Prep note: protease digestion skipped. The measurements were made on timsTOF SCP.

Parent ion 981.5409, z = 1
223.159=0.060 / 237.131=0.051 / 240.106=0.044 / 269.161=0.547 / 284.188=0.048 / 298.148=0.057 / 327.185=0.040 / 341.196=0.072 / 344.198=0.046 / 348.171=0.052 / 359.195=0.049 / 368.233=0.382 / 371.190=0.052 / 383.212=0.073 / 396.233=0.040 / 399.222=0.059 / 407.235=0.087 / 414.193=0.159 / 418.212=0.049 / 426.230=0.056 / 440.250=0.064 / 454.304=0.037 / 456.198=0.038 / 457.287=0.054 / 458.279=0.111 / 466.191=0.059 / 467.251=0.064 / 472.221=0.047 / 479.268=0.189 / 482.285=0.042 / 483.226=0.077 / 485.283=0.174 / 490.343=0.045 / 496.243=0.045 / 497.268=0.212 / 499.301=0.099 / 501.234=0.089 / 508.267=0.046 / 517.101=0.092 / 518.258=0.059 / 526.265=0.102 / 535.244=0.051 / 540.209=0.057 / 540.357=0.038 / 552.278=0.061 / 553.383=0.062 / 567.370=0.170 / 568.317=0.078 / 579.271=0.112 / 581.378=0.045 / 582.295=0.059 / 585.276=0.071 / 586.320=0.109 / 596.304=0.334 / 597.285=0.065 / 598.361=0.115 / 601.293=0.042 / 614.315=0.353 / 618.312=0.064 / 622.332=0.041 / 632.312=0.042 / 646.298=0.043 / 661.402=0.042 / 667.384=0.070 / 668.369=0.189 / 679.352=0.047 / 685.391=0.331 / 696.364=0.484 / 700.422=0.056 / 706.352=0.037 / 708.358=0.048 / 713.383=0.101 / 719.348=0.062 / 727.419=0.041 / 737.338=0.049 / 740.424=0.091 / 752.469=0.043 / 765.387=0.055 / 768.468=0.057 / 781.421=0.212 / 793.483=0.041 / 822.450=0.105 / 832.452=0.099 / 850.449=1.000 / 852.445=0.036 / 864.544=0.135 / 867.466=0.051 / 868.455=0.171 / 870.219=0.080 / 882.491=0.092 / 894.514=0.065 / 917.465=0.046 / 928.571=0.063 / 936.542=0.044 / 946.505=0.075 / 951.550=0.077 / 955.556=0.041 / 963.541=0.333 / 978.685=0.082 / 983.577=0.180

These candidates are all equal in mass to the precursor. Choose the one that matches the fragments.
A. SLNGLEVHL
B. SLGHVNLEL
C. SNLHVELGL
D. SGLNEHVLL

A, that is, SLNGLEVHL. Matches among the b and y ions: 10 for A, 3 for B, 3 for C and 4 for D.

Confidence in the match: 0.99
Fragment annotation: 237.131 internal VH | 269.161 y2 | 368.233 y3 | 399.222 internal GLEV | 467.251 b5-H2O | 479.268 y4-H2O | 485.283 b5 | 497.268 y4 | 586.320 a6 | 596.304 b6-H2O | 597.285 b6-NH3 | 614.315 b6 | 667.384 y6 | 685.391 a7 | 696.364 b7-NH3 | 713.383 b7 | 781.421 y7 | 822.450 a8 | 832.452 b8-H2O | 850.449 b8 | 894.514 y8 | 963.541 precursor-H2O